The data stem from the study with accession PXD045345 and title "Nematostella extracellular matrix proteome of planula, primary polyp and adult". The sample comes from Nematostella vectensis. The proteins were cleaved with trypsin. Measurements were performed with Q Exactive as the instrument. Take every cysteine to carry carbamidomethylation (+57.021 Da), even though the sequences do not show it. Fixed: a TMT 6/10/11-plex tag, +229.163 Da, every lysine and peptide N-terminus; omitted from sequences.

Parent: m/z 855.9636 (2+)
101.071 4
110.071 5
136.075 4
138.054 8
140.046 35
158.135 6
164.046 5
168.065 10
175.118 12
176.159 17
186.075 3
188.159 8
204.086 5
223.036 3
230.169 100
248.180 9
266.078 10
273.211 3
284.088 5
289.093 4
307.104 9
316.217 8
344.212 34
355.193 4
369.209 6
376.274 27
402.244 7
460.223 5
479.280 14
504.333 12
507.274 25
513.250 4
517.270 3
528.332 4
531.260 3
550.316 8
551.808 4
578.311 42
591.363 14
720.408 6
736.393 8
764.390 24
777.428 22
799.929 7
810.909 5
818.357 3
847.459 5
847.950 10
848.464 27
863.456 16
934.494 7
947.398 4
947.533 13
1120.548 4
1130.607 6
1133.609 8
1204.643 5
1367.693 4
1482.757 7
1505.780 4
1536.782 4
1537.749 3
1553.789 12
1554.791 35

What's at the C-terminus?
K, that is, lysine.

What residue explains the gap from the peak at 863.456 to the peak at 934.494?
It works out to 71.038, which fits alanine (A) (residue mass 71.037).

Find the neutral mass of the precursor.
Using (m/z − 1.00728) × 2, the mass is 1709.913 Da.

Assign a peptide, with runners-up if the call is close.
NYAWVAGESQK 0.99

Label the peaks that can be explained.
230.169: tag ion
578.311: b3
344.212: b1
376.274: y1
848.464: y6
507.274: b2
764.390: b4
777.428: y5
863.456: b5
591.363: y3
479.280: a2
947.533: y7
504.333: y2
550.316: a3
736.393: a4
316.217: a1
1133.609: y8
934.494: b6
720.408: y4
1204.643: y9
136.075: Y immonium
101.071: Q immonium
1120.548: b8

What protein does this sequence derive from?
PurE domain-containing protein (NEMVEDRAFT_v1g142804, A7T273), residues 246 to 256.

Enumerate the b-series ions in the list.
b1, b2, b3, b4, b5, b6 and b8.

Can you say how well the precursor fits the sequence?
Taking 855.9644 as the calculated m/z, the error equals -0.9 ppm.